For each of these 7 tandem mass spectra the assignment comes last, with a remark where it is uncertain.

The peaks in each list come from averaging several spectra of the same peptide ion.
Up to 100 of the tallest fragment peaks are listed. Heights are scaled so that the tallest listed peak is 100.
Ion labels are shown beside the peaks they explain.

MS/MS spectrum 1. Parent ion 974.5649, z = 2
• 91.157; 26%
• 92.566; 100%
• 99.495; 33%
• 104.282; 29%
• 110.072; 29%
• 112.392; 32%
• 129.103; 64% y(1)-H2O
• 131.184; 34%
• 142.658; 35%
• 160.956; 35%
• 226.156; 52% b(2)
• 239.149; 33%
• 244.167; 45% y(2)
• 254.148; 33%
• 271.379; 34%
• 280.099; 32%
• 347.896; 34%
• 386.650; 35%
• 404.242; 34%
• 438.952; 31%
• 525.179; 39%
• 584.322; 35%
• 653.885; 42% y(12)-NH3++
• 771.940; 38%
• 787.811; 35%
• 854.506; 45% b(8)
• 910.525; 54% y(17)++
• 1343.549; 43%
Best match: KPQATVKTEPKPVAQTPK, 60% or something unlisted, 40%

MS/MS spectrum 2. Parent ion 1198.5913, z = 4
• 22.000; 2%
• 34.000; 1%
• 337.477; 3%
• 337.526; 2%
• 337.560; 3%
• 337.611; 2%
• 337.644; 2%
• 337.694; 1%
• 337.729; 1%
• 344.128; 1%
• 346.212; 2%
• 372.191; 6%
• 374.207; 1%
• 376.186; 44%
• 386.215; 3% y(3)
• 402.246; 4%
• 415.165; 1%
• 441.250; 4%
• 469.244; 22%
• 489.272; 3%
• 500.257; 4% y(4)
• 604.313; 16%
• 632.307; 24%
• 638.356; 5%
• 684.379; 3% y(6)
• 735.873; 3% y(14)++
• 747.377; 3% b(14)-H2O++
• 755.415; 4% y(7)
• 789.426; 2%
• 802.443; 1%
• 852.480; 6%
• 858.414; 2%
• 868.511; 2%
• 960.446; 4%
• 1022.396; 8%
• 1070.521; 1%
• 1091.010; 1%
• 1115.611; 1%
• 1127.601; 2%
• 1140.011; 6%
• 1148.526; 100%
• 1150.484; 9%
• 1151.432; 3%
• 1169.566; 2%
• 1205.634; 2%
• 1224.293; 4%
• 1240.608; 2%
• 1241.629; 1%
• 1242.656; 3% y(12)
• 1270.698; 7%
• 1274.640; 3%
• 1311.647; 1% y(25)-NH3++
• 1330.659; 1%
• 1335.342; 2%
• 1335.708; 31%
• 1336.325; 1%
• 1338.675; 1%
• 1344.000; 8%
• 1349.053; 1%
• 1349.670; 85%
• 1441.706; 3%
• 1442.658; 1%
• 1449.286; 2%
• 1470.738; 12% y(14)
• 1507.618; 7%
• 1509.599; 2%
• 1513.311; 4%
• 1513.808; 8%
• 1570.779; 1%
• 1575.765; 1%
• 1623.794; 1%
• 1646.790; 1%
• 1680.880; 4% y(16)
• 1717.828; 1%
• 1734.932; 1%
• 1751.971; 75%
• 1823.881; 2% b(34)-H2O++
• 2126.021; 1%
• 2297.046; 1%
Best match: LFMFAALGSRGLC(cam)SAPLC(cam)AEILAAQMSDEPIPMDASTLAALNPNR, 60% or something unlisted, 40%

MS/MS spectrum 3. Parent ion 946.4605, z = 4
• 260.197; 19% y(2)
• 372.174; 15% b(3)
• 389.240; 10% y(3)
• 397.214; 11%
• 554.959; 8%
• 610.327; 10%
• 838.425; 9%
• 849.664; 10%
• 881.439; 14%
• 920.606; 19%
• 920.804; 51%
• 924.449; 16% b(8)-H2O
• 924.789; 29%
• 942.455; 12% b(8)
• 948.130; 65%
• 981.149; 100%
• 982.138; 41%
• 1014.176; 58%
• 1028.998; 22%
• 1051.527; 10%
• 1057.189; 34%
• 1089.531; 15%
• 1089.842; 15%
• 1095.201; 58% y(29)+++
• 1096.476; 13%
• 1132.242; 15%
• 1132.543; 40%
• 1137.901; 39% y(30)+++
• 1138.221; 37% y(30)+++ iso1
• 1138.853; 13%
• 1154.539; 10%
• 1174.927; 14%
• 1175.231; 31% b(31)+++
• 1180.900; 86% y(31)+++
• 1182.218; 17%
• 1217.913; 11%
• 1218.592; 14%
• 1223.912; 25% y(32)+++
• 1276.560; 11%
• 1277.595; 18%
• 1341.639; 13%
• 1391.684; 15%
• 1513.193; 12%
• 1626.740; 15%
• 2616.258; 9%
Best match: LEEQN(deam)EVVAEAIERQQENEARAEAAELEVDELK, 55% or LEEQNEVVAEAIERQQEN(deam)EARAEAAELEVDELK, 5% or something unlisted, 40%

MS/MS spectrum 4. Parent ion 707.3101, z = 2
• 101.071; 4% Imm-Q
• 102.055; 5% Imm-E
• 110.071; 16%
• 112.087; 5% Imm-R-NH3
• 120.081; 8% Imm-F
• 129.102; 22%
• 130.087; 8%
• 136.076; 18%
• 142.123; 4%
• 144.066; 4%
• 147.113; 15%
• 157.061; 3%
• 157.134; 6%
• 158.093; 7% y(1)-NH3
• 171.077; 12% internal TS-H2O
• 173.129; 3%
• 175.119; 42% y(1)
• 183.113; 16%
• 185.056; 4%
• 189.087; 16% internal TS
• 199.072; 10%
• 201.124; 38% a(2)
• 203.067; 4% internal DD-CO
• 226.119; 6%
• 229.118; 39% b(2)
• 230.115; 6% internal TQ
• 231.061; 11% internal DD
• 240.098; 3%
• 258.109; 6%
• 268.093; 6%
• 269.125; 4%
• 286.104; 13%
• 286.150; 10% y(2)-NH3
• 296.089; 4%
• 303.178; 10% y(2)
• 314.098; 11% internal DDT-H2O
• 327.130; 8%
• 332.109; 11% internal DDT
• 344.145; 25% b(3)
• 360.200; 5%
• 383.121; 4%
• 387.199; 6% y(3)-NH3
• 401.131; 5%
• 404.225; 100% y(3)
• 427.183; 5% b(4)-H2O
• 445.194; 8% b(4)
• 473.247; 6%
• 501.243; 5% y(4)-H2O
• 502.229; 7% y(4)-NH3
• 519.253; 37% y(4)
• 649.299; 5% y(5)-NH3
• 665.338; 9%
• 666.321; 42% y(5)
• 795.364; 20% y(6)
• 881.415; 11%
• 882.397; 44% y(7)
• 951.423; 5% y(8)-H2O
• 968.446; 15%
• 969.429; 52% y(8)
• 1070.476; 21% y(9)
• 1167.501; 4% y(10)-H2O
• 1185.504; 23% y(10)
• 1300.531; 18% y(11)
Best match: LDDTSSEFN(deam)TQR, 99%
Modifications: deamidation on N9; Backbone bonds with an ion: 11 of 11; From protein: Succinate dehydrogenase flavoprotein subunit (sdhA, P0AC41); Location: 499-510

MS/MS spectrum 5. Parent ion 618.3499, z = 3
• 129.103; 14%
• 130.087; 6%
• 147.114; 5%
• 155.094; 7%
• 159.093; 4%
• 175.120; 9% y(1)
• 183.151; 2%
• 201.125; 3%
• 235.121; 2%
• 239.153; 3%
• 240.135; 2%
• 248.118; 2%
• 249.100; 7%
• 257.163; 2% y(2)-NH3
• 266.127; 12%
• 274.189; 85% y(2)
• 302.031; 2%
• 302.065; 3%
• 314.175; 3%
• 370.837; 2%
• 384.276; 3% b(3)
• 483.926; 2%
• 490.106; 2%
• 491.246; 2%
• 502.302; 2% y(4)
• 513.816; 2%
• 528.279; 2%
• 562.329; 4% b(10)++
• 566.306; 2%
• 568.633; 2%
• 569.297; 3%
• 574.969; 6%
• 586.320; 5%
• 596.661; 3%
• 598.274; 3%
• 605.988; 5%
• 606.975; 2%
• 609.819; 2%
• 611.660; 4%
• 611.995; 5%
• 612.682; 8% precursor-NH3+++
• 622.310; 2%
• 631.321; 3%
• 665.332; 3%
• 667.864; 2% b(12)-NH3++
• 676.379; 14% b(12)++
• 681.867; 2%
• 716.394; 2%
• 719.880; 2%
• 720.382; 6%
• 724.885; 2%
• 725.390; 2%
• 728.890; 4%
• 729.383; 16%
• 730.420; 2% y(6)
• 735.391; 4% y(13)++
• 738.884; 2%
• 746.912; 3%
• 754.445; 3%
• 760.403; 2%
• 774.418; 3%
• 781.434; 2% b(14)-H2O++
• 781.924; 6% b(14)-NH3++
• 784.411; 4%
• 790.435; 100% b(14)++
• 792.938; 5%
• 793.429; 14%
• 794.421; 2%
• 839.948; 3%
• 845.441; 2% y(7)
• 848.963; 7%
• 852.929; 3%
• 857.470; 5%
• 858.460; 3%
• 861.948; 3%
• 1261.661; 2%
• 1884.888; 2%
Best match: KVRPLGSNRDIDIDVR, 90%
Modifications: none; Backbone bonds with an ion: 6 of 15

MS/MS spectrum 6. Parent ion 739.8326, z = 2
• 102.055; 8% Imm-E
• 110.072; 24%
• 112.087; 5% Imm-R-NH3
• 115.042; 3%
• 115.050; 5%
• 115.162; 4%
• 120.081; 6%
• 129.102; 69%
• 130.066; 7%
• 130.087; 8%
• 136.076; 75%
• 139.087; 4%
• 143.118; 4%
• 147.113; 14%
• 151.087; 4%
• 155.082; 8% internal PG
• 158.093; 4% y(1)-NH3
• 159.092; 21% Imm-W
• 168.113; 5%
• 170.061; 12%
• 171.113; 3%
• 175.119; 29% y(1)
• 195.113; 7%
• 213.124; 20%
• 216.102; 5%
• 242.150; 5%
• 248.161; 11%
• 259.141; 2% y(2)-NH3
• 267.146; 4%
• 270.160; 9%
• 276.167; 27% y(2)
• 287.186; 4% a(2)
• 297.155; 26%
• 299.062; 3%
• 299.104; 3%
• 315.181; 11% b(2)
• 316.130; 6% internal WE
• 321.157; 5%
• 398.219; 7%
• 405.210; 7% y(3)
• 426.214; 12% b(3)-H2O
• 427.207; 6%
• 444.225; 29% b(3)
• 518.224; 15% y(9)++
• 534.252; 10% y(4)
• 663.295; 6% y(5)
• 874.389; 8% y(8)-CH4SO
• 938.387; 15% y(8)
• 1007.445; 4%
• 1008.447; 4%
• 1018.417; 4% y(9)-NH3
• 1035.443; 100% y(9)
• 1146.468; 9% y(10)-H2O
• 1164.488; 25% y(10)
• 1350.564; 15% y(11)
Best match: KWEPGM(ox)AEEETR, 99%
Modifications: oxidation on M6; Backbone bonds with an ion: 9 of 11; From protein: Phosphoadenosine 5'-phosphosulfate reductase (cysH, P17854); Location: 220-231

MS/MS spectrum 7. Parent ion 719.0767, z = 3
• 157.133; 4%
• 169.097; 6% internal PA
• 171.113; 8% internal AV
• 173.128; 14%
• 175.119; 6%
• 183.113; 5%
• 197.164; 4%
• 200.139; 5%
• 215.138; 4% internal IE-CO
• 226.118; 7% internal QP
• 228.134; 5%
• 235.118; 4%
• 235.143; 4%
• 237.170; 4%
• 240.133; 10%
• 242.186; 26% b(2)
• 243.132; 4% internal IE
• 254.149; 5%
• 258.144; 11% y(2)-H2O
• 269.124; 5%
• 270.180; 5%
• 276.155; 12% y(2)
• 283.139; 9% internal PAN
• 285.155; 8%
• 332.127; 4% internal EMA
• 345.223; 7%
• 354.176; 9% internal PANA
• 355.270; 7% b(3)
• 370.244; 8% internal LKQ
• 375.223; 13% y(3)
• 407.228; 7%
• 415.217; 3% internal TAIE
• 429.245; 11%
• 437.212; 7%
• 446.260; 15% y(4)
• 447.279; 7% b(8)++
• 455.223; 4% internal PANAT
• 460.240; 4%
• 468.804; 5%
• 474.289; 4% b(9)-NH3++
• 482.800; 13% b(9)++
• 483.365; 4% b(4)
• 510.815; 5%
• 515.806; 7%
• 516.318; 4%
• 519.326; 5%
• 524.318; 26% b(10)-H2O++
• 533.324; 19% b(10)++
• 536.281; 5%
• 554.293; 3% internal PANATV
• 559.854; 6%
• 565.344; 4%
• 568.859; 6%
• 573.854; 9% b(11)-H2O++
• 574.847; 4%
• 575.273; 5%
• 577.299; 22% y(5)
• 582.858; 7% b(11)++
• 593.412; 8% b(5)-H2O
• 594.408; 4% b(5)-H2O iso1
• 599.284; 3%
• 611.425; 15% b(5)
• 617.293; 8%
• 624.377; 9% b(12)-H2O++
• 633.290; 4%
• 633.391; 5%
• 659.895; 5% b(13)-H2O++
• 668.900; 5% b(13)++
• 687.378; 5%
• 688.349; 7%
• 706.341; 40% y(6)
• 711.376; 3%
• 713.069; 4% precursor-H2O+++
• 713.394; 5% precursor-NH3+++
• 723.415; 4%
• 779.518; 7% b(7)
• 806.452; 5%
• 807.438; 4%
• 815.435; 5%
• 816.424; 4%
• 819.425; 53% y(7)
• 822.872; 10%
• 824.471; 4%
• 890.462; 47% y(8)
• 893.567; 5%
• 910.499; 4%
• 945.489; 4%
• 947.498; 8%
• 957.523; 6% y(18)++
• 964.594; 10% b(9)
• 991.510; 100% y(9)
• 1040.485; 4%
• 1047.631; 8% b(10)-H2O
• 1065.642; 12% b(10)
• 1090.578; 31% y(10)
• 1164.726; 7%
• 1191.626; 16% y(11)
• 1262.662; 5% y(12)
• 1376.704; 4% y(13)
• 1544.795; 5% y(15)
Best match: LKLKQPANATVTAIEMAVEK, 99%
Modifications: none; Backbone bonds with an ion: 16 of 19; From protein: Carbamoyl phosphate synthase large chain (carB, P00968); Location: 685-704

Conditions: Species of origin: Escherichia coli. The method of fragmentation was HCD.